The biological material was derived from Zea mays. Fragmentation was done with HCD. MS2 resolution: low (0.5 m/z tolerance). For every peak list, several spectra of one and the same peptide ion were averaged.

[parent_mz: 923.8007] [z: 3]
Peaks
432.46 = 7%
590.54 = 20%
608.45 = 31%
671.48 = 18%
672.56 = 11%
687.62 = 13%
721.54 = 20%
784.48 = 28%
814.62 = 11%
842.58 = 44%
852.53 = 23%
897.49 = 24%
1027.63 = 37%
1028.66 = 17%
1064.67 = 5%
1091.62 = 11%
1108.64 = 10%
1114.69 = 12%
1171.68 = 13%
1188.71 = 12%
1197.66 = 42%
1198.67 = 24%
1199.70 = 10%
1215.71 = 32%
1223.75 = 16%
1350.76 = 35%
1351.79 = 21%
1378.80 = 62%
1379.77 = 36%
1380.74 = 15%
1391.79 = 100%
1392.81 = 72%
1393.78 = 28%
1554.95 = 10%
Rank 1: RIIETTQGQSTYPADQQMLIYQGK 90%
Modifications: none | Theoretical neutral mass: 2768.3803 Da
Annotation: y12 at 1391.79, y12 isotope at 1392.81, b12 at 1378.80, b7 at 842.58, b11-H2O at 1197.66, b9 at 1027.63, b12 isotope at 1379.77, b11 at 1215.71, y5 at 608.45, y7 at 852.53, y6 at 721.54, y10 at 1223.75, y12-H2O 2+ at 687.62, b10 at 1114.69, y9-NH3 at 1091.62, a7 at 814.62, y13 at 1554.95, y9 at 1108.64